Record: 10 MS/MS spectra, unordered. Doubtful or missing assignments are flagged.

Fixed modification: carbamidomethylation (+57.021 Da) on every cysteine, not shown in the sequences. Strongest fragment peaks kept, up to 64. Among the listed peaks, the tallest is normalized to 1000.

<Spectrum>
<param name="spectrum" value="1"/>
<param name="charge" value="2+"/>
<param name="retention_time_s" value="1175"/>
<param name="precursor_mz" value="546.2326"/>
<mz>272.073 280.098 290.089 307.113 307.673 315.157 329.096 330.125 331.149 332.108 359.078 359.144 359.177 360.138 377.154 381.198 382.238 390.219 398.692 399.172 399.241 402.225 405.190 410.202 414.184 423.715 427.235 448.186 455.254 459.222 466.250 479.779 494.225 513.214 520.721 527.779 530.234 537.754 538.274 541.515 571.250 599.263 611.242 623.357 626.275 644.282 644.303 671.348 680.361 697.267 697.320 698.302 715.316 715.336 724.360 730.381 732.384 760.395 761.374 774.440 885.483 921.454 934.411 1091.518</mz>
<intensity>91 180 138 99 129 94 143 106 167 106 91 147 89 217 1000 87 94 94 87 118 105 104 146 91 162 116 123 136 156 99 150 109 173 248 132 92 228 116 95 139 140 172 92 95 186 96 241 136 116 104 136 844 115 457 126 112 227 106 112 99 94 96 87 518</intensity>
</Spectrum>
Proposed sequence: QCGLANAPTC
Probability correct: 0.90
Modifications: only the fixed ones
Monoisotopic mass: 1090.4536 Da
Error: -2.7 ppm
Cleavages seen: 4 of 9
Neutral mass: 1090.451 Da
Residues whose order the peaks leave open: Q1-A5, T9-C10
Fragment annotation: b2-NH3 (272.073), y2 (280.098), b3-NH3 (329.096), y3-H2O (359.144), y3 (377.154), y4 (448.186), b5-NH3 (513.214), b5 (530.234), b6-H2O (626.275), b6 (644.282), b7-H2O (697.320), b7-NH3 (698.302), b7 (715.316)

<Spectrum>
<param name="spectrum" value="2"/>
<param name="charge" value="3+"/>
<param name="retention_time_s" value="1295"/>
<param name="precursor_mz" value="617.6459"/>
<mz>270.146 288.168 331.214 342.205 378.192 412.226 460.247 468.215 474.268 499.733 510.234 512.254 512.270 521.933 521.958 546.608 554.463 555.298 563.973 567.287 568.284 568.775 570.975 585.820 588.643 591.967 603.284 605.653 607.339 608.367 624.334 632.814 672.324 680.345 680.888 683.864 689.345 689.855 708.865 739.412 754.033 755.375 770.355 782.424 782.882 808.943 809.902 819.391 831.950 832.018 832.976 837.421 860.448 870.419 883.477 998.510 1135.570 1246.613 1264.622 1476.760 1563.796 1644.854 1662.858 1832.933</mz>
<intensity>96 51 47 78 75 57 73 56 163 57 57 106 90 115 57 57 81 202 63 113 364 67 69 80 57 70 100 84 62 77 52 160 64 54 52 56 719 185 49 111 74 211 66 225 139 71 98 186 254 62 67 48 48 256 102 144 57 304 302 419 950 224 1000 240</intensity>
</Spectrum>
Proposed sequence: STVSVIEHKDSGVYSSR
Probability correct: 0.99
Modifications: none
Monoisotopic mass: 1849.9170 Da
Error: -0.6 ppm
Cleavages seen: 10 of 16
Neutral mass: 1849.916 Da
Residues whose order the peaks leave open: K9-D10, S11-V13, Y14-R17
Fragment annotation: b3-H2O (270.146), internal-VIE (342.205), y7++ (378.192), b5 (474.268), internal-EHKD (510.234), y4 (512.254), y14+++ (521.933), y10++ (568.284), y16+++ (588.643), y11++ (632.814), y12-H2O++ (680.345), y12++ (689.345), y7 (755.375), y9 (998.510), y10 (1135.570), y11 (1264.622), y13 (1476.760), y14 (1563.796), y15-H2O (1644.854), y15 (1662.858)

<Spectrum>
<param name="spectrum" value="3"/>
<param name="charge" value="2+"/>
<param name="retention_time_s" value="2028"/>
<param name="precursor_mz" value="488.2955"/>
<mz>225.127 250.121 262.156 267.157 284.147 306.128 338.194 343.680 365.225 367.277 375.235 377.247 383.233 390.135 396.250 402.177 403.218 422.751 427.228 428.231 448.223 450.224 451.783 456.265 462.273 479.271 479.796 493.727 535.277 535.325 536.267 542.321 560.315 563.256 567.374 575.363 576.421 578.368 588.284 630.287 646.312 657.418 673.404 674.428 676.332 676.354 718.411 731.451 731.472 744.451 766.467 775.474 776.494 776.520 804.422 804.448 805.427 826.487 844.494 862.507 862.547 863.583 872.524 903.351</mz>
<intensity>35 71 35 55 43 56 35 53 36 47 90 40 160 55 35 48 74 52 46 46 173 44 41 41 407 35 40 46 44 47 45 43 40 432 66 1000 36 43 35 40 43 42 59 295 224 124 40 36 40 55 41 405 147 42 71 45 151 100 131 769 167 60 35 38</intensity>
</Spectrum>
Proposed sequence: ISTVLSISR
Probability correct: 0.99
Modifications: none
Monoisotopic mass: 974.5760 Da
Error: +0.4 ppm
Cleavages seen: 7 of 8
Neutral mass: 974.576 Da
Residues whose order the peaks leave open: S8-R9
Fragment annotation: y2 (262.156), y3 (375.235), b4-H2O (383.233), y8-H2O++ (422.751), y4 (462.273), precursor-NH3++ (479.796), y5 (575.363), y6 (674.428), y7 (775.474), y8-H2O (844.494), y8 (862.507)

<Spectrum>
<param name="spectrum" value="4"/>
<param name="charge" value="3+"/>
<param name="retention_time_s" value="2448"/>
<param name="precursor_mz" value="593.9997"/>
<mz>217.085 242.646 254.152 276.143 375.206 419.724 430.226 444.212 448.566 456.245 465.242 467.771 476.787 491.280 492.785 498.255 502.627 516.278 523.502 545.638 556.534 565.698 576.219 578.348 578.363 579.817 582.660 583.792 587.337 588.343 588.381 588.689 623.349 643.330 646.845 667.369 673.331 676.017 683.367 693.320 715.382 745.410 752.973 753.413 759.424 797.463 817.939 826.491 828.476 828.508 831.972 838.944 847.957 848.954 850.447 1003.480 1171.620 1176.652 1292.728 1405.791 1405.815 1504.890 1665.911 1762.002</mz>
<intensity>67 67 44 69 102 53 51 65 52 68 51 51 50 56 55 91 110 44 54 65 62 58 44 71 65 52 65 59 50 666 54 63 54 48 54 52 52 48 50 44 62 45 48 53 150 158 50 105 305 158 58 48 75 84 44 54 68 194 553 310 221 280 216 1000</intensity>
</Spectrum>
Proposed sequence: QFVIDVLHPGRANVSK
Probability correct: 0.75
Neutral mass: 1778.977 Da
Fragment annotation: b3 (375.206), y4-NH3 (430.226), b9-H2O++ (516.278), b11-NH3++ (623.349), y12++ (646.845), b12++ (667.369), b13-H2O++ (715.382), b7-H2O (797.463), y15-NH3++ (817.939), y8 (828.476), y12 (1292.728), y13 (1405.791)

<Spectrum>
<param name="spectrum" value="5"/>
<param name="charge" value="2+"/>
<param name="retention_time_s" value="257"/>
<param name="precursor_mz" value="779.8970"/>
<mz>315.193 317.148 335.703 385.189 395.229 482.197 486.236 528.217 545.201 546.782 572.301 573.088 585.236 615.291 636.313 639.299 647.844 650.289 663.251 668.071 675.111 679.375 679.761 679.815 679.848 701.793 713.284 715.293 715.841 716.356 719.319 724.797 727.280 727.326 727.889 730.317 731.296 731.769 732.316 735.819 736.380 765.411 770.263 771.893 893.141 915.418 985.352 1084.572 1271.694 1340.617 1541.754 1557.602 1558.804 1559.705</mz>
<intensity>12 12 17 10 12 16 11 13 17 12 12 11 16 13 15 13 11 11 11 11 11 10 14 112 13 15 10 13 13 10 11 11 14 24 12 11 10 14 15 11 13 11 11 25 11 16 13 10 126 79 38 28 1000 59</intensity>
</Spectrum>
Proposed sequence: SAEPNSSKNPASNKK
Probability correct: 0.60
Neutral mass: 1557.779 Da
Fragment annotation: b5-NH3 (482.197), y14++ (736.380), b9 (915.418), y12 (1271.694)

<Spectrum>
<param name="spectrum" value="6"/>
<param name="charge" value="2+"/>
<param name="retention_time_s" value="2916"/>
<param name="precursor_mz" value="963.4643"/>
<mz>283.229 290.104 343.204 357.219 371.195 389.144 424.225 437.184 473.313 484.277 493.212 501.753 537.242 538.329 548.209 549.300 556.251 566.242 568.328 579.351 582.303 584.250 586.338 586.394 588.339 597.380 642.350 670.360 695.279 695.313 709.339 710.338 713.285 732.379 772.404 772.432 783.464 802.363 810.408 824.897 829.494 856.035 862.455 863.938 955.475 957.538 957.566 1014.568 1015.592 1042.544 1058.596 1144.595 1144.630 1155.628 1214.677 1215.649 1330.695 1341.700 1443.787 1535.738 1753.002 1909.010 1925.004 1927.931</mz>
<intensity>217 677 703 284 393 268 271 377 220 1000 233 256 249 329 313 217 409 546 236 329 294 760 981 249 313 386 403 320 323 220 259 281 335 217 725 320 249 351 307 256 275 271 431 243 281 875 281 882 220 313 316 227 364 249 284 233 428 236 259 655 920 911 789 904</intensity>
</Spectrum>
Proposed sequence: SDSFFEAQGQLQDLNVK
Probability correct: 0.90
Modifications: none
Monoisotopic mass: 1924.9167 Da
Error: -1.4 ppm
Cleavages seen: 9 of 16
Neutral mass: 1924.914 Da
Residues whose order the peaks leave open: S1-D2, A7-Q8, L11-Q12, L14-K17
Fragment annotation: b3 (290.104), y3-NH3 (343.204), y4 (473.313), b5 (584.250), y5 (588.339), b6-H2O (695.279), b6 (713.285), y14-NH3++ (810.408), y7 (829.494), y15++ (862.455), y8 (957.538), y9 (1014.568)

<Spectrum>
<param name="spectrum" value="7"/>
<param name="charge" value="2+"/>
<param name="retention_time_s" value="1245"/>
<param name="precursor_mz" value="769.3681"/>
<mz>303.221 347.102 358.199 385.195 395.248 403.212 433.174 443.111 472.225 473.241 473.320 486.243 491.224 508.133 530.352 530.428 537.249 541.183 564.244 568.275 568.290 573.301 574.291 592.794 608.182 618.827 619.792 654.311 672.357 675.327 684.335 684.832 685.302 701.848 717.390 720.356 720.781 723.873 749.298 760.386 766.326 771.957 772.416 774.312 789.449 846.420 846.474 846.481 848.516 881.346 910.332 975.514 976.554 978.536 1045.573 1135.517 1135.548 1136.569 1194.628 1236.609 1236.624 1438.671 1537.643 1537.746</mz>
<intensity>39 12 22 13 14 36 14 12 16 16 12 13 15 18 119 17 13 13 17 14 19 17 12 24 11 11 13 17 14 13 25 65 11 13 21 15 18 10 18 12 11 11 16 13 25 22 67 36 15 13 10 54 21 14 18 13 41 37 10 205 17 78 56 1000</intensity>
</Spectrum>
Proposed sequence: VAMTCEGCVGAVKR
Probability correct: 0.90
Modifications: only the fixed ones
Monoisotopic mass: 1536.7211 Da
Error: +0.4 ppm
Cleavages seen: 9 of 13
Source protein: Copper transport protein ATX1 (ATX1, Q94BT9)
Neutral mass: 1536.722 Da
Residues whose order the peaks leave open: A2-M3, C8-V9, A11-V12, K13-R14
Fragment annotation: y2 (303.221), b4-H2O (385.195), b4 (403.212), y4 (473.320), y5 (530.352), y10++ (568.275), y12-H2O++ (675.327), b7 (749.298), y7-NH3 (772.416), y7 (789.449), y8 (846.474), y9 (975.514), y10 (1135.548), y11 (1236.609), y13 (1438.671), precursor (1537.746)

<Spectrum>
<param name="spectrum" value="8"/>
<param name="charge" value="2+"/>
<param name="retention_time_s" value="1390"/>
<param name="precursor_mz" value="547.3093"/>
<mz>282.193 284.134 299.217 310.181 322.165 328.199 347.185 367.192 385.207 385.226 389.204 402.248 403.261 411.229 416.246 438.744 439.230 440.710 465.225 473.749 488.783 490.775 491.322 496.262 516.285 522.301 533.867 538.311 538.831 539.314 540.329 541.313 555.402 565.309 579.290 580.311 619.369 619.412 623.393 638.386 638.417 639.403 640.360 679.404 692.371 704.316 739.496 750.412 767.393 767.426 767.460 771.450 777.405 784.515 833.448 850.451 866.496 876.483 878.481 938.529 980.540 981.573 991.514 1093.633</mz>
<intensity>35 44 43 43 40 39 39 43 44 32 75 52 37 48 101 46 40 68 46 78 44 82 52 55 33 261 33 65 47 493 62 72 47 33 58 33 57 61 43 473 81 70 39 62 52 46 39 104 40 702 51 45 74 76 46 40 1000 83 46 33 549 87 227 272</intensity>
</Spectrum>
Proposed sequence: INVEVHNIR
Probability correct: 0.99
Modifications: none
Monoisotopic mass: 1092.6040 Da
Error: +0.1 ppm
Cleavages seen: 6 of 8
Source protein: (thale cress) hypothetical protein (AXX17_At1g03340, A0A178WEF3)
Neutral mass: 1092.604 Da
Residues whose order the peaks leave open: N7-R9
Fragment annotation: a3 (299.217), b3-NH3 (310.181), y3-NH3 (385.226), y3 (402.248), b4-NH3 (439.230), y8++ (490.775), precursor-H2O++ (538.311), y4 (539.314), y5 (638.386), b6 (692.371), y6-NH3 (750.412), y6 (767.426), y7 (866.496), y8 (980.540), precursor (1093.633)

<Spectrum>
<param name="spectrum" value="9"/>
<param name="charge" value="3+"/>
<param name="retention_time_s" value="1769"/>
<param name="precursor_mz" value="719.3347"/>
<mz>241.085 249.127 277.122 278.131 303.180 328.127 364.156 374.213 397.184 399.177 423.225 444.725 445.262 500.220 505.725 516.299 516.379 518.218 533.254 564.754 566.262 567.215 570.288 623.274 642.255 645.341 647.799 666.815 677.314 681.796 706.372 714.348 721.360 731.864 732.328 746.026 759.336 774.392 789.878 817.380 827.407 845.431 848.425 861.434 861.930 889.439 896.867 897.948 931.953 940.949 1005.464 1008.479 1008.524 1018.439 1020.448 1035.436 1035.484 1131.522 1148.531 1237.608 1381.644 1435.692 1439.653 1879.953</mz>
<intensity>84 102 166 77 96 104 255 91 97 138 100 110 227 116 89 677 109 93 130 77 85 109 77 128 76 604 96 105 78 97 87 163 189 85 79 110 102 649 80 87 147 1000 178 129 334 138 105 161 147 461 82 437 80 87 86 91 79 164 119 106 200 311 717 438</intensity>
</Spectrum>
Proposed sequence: EFSAQDNKDLYAEEAAAQR
Probability correct: 0.90
Modifications: none
Monoisotopic mass: 2154.9818 Da
Error: +0.2 ppm
Cleavages seen: 11 of 18
Source protein: Protein EXPORTIN 1A (XPO1, Q9SMV6)
Neutral mass: 2154.982 Da
Residues whose order the peaks leave open: E1-F2, A4-D9, Q18-R19
Fragment annotation: a2 (249.127), b2 (277.122), y2 (303.180), b3 (364.156), y3 (374.213), y4 (445.262), y5 (516.299), b9++ (518.218), b10-NH3++ (566.262), y6 (645.341), b11-NH3++ (647.799), y7 (774.392), y8-H2O (827.407), y8 (845.431), y17-NH3++ (931.953), y18-NH3++ (1005.464), y9 (1008.479), b9-NH3 (1018.439), b9 (1035.436), b10-NH3 (1131.522), b10 (1148.531)

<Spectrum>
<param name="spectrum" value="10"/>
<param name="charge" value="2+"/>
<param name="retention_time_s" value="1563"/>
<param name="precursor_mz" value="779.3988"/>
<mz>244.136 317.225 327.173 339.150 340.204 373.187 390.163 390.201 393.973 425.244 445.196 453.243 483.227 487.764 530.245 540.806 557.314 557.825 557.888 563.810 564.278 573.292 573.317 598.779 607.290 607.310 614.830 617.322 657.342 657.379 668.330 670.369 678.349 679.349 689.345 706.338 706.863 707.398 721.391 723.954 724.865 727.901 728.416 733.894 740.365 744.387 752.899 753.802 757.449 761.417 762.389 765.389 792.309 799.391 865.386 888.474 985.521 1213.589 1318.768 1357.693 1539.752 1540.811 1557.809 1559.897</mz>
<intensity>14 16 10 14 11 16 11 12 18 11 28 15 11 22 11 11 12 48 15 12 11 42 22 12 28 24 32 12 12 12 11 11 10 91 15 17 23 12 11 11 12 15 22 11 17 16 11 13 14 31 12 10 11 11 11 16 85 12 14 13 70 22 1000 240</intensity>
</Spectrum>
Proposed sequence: TVEDKPQAADWAVK
Probability correct: 0.90
Modifications: none
Monoisotopic mass: 1556.7835 Da
Error: -0.3 ppm
Cleavages seen: 7 of 13
Neutral mass: 1556.783 Da
Residues whose order the peaks leave open: T1-V2, Q7-W11, A12-V13
Fragment annotation: y3 (317.225), b4 (445.196), y10++ (557.314), b5 (573.292), y11++ (614.830), y12++ (679.349), b13++ (706.338), y8 (888.474), y9 (985.521), y12 (1357.693), precursor (1557.809)

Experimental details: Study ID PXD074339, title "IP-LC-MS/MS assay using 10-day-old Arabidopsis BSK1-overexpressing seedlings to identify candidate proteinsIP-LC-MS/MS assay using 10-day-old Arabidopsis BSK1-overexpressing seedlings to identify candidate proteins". Species sampled: Arabidopsis thaliana. Conditions of this sample: material: seedlings; time: 10 days; extract: anti-GFP immunoprecipitation. The proteins underwent trypsin digestion. Fragment spectra were generated by CID and measured on timsTOF Pro.